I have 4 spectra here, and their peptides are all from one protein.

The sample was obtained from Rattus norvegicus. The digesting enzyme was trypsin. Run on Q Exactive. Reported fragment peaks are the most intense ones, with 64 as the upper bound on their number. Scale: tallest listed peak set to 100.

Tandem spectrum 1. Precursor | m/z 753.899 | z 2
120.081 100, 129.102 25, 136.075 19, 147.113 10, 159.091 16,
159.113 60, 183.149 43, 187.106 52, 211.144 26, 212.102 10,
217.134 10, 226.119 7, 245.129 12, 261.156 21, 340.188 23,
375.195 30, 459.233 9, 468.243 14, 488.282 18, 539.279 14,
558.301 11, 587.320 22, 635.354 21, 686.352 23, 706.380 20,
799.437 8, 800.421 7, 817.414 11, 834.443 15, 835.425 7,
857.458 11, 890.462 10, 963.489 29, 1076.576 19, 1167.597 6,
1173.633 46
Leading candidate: SVFPLEQAFINNK - almost certain, 99%
What each peak is:
147.113: y1
261.156: y2
375.195: y3
488.282: y4
635.354: y5
706.380: y6
834.443: y7
963.489: y8
1076.576: y9
1173.633: y10
587.320: y10^2+
187.106: b2
129.102: y1-18
817.414: y7-17
159.113: a2
183.149: internal PL-28
211.144: internal PL
217.134: internal FP-28
245.129: internal FP
340.188: internal PLE
468.243: internal PLEQ
539.279: internal PLEQA
686.352: internal PLEQAF
120.081: Imm-F

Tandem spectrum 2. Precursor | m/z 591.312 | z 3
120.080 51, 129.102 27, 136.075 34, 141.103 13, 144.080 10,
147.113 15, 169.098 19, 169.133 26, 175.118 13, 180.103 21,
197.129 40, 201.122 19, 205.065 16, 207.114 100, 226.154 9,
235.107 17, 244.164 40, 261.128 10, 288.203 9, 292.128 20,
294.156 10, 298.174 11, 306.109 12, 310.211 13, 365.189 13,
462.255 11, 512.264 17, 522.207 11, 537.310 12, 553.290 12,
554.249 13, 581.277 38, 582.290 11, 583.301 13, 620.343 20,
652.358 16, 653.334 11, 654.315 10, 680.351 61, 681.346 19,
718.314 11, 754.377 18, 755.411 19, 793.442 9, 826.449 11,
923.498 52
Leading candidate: SFGM(ox)TPVLPAFAGHVPK - almost certain, 99%
What each peak is:
147.113: y1
244.164: y2
537.310: y5
755.411: y7
826.449: y8
923.498: y9
462.255: y9^2+
235.107: b2
292.128: b3
129.102: y1-18
226.154: y2-18
522.207: b5-18
718.314: b7-18
207.114: a2
294.156: internal GHV
298.174: internal TPV
306.109: internal GM(ox)T
310.211: internal PVL
365.189: internal AGHV
581.277: internal PAFAGH
120.080: Imm-F

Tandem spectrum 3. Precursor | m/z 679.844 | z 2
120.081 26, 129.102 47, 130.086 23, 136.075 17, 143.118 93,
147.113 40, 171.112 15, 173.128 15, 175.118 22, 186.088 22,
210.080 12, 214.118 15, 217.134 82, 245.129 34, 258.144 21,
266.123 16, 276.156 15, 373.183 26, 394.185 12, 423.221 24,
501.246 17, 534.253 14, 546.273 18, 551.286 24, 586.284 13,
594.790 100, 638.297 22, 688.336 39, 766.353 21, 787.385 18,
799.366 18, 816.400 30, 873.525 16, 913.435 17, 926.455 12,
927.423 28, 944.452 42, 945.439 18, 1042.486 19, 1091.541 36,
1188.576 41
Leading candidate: GIPFQQHQFEK - almost certain, 99%
What each peak is:
147.113: y1
276.156: y2
423.221: y3
551.286: y4
688.336: y5
816.400: y6
944.452: y7
1091.541: y8
546.273: y8^2+
1188.576: y9
594.790: y9^2+
171.112: b2
129.102: y1-18
130.086: y1-17
258.144: y2-18
534.253: y4-17
799.366: y6-17
926.455: y7-18
927.423: y7-17
586.284: y9-17^2+
143.118: a2
217.134: internal PF-28
245.129: internal PF
266.123: internal QH
373.183: internal PFQ
394.185: internal QQH
501.246: internal PFQQ
120.081: Imm-F

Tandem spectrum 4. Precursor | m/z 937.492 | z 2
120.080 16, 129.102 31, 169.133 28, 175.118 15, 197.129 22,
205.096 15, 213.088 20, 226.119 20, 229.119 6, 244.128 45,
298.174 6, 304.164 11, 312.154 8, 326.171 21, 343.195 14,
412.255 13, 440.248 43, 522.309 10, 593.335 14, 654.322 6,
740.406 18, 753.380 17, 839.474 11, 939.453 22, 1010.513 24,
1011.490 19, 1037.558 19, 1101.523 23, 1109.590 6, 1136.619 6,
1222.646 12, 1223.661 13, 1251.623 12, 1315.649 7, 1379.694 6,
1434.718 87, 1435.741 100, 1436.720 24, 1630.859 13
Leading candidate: KDPVPDLVAWVSSFASR - almost certain, 99%
What each peak is:
175.118: y1
654.322: y6
753.380: y7
939.453: y8
1010.513: y9
1109.590: y10
1222.646: y11
1434.718: y13
1630.859: y15
244.128: b2
440.248: b4
226.119: b2-18
412.255: a4
169.133: internal PV-28
197.129: internal PV
213.088: internal DP
229.119: internal DL
312.154: internal DPV
326.171: internal PDL
120.080: Imm-F
Probably mixed in: FGVEQDVDM(ox)VFASFIR [z=2] - b2 205.096, b3 304.164, y5 593.335, y6 740.406, y7 839.474

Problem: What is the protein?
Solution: Alpha-N-acetylglucosaminidase (Naglu, D3ZZL3).

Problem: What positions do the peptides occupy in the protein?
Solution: SFGMTPVLPAFAGHVPK (233-249), KDPVPDLVAWVSSFASR (463-479), GIPFQQHQFEK (687-697), SVFPLEQAFINNK (698-710).

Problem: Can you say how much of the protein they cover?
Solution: Residues covered: 58; residues in the protein: 739; coverage: 8%.